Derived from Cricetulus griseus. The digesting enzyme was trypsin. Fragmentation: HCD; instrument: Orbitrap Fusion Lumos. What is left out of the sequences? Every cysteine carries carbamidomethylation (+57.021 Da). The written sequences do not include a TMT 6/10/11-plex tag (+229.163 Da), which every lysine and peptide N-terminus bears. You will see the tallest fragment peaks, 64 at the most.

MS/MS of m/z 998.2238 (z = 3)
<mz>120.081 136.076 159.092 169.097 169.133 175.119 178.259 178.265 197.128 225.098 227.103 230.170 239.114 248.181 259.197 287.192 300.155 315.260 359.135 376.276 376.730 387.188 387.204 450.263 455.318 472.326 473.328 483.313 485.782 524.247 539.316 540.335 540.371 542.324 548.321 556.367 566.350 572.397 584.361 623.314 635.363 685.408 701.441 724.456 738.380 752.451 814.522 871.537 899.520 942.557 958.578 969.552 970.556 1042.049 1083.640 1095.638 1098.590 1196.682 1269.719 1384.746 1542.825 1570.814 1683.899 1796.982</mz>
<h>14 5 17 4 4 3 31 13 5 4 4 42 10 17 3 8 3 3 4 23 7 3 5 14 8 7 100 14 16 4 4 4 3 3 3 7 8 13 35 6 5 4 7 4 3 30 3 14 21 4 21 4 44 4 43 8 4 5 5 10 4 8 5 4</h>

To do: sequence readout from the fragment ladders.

The precursor is at m/z 998.2238, its charge is 3+, and its neutral mass is 2991.650 Da.

y ladder from the C-terminus, baseline water + proton = 19.018:
y1 376.276: +357.258 = K(+229.16)
y2 473.328: +97.052 = P
y3 572.397: +99.069 = V
y4 701.441: +129.044 = E
y5 814.522: +113.081 = L/I
y7 958.578: +144.056 = a gap that may be G + S (this step gives no order)
y8 1095.638: +137.060 = H
y9 1196.682: +101.044 = T
What remains between the final y ion and the whole peptide (MH+)? 1795.97 = a gap that this step does not resolve

Stepping through the b ions from the N-terminus, beginning from a proton (1.007):
b1 287.192: +286.185 = G with the terminal +229.16
b3 483.313: +196.121 = a gap that may be P + V (this step gives no order)
b4 584.361: +101.048 = T
b6 752.451: +168.090 = a gap that may be A + P (this step gives no order)
b7 899.520: +147.069 = F
b8 970.556: +71.036 = A
b9 1083.640: +113.084 = L/I
b10 1269.719: +186.079 = W
b11 1384.746: +115.027 = D
b? 1570.814: +186.068 = a gap that may be W, or A + D, or E + G (this step gives no order)
b? 1683.899: +113.085 = L/I
b? 1796.982: +113.083 = L/I

What the steps support is G<196.121>T<168.090>FALWD<186.068>LLTH<144.056>LEVPK; they leave the rest open. L = Leu or Ile.

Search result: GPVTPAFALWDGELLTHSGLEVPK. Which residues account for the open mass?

196.121 Da is PV, whose residues add up to 196.121.
168.090 Da is PA, whose residues add up to 168.090.
186.068 Da is GE, whose residues add up to 186.064.
144.056 Da is SG, whose residues add up to 144.053.
Its calculated mass is 2991.648 Da, and the precursor gives 2991.650.

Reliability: firm, 99%
Peak identities: 376.276 y1 | 473.328 y2 | 572.397 y3 | 701.441 y4 | 814.522 y5 | 958.578 y7 | 1095.638 y8 | 548.321 y8++ | 1196.682 y9 | 287.192 b1 | 483.313 b3 | 584.361 b4 | 752.451 b6 | 899.520 b7 | 970.556 b8 | 1083.640 b9 | 1269.719 b10 | 1384.746 b11 | 1570.814 b13 | 1683.899 b14 | 1796.982 b15 | 539.316 y8-H2O++ | 566.350 b4-H2O | 259.197 a1 | 455.318 a3 | 556.367 a4 | 724.456 a6 | 942.557 a8 | 1542.825 a13 | 169.097 int(PA) | 169.133 int(PV-CO) | 197.128 int(PV) | 225.098 int(HS) | 239.114 int(TH) | 300.155 int(GEL) | 359.135 int(WDG) | 387.188 int(SGLE) | 387.204 int(PAFA) | 120.081 immonium F | 159.092 immonium W | 230.170 cleaved tag